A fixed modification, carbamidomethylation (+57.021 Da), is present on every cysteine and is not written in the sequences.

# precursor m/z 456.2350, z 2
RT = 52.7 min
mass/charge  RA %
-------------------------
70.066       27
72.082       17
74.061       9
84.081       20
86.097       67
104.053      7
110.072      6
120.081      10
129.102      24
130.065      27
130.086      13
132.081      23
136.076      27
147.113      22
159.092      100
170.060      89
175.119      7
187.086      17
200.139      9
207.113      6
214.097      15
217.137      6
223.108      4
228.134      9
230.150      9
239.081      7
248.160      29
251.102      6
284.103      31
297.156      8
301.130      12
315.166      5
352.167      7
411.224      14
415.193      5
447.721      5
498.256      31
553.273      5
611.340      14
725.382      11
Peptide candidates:
1. WNISYTK 0.99
Modified residues: none
Chemical formula: C43H62N10O12
Residues the ladder does not order: none
Peak identities: [(74.06, "T immonium"), (84.08, "K-NH3 immonium"), (86.10, "L/I immonium"), (129.10, "y1-H2O"), (130.09, "y1-NH3"), (136.08, "Y immonium"), (147.11, "y1"), (159.09, "W immonium"), (200.14, "int NI-CO"), (223.11, "int SY-CO"), (228.13, "int NI"), (230.15, "y2-H2O"), (248.16, "y2"), (251.10, "int SY"), (284.10, "b2-NH3"), (297.16, "int NIS-H2O"), (301.13, "b2"), (315.17, "int NIS"), (411.22, "y3"), (447.72, "precursor-NH3(2+)"), (498.26, "y4"), (611.34, "y5"), (725.38, "y6")]

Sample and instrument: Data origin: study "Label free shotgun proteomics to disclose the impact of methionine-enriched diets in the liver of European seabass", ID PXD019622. Species of origin: Dicentrarchus labrax. Experimental condition: material: liver; time: 85 days of feeding. The proteins had been digested by trypsin. The mass spectrometer used for acquisition was Q Exactive.